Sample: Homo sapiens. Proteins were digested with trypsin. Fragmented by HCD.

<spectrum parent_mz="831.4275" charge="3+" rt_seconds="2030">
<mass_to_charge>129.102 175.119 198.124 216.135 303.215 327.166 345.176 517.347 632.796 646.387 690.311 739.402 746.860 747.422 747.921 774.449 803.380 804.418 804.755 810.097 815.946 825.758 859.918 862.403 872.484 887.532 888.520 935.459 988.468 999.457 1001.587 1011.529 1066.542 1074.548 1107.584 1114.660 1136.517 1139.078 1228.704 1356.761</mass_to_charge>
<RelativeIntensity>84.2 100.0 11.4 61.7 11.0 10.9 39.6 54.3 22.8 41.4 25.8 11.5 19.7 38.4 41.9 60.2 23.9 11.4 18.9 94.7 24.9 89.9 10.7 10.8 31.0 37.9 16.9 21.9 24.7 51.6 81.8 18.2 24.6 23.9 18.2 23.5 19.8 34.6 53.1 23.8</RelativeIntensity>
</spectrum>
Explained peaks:
175.12  y1
303.22  y2
517.35  y4
646.39  y5
774.45  y6
887.53  y7
1001.59  y8
1114.66  y9
1228.70  y10
1356.76  y11
747.42  y12++
815.95  y13++
872.48  y14++
1074.55  y17++
1139.08  y18++
216.14  b2
345.18  b3
862.40  b7
999.46  b8
1136.52  b9
632.80  b10++
803.38  b13++
859.92  b14++
988.47  b16++
198.12  b2-H2O
327.17  b3-H2O
935.46  b8-CH4SO
810.10  p-CH4SO+++
825.76  p-NH3+++
747.92  y12++ 13C
Possible peptides: {"SKEQM(ox)ELHHQNLNLQETLKR": "99%"}
Calculated monoisotopic mass: 2491.2602 Da
Precursor error: +0.2 ppm
Bond coverage: 15 of 19
Organism: Homo sapiens
Precursor neutral mass: 2491.261 Da
Order taken from the database: S1-K2, Q4-E6, T17-L18